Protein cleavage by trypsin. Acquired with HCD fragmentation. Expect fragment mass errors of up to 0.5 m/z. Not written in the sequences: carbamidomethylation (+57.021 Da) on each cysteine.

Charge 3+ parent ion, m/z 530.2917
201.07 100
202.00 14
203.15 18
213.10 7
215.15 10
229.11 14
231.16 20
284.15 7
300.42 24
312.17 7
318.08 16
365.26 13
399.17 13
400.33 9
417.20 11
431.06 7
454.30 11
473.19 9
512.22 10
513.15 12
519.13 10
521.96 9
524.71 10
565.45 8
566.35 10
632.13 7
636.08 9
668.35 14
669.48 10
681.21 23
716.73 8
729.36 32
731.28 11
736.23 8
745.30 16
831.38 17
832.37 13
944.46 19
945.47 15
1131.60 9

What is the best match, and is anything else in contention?
DITESVLYTLHAVK, probability 99%

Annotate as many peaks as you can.
y4: 454.30
y5^2+: 284.15
y6: 668.35
y7: 831.38
y8: 944.46
y8^2+: 473.19
y12^2+: 681.21
b2: 229.11
b9^2+: 512.22
y13-NH3^2+: 729.36
b3-H2O: 312.17
a2: 201.07